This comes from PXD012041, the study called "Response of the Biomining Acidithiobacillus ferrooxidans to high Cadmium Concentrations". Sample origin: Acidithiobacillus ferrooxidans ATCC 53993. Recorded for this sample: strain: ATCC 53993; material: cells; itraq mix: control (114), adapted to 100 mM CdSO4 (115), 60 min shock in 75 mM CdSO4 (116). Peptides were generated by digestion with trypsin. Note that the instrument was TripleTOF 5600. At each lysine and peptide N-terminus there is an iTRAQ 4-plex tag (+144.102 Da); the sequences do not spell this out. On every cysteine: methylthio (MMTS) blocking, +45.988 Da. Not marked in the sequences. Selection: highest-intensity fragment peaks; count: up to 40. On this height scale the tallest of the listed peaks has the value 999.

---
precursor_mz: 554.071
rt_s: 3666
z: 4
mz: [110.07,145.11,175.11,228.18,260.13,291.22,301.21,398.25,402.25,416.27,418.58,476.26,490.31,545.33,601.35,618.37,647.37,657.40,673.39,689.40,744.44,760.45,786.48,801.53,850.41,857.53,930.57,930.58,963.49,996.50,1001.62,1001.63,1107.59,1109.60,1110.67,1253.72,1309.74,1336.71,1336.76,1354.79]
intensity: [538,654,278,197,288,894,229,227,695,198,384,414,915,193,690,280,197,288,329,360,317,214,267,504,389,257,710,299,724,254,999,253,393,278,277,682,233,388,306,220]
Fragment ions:
mz,ion
291.22,y1
490.31,y3
618.37,y4
689.40,y5
760.45,y6
416.27,b3
801.53,b5
930.58,b6
1001.63,b7
1253.72,b9
418.58,b9^3
402.25,y2-NH3
601.35,y4-NH3
398.25,b3-H2O
1336.76,b10-H2O
110.07,imm H
145.11,intact tag
Call: IASLKEAHDTVAAQAQK
Posterior probability: 99%
Calculated mass: 2212.2541 Da | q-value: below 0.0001 | From protein: PspA/IM30 family protein (DN052_15695, A0A2W1KBP1) | Species: Acidithiobacillus ferrooxidans | Observed mass: 2212.255 Da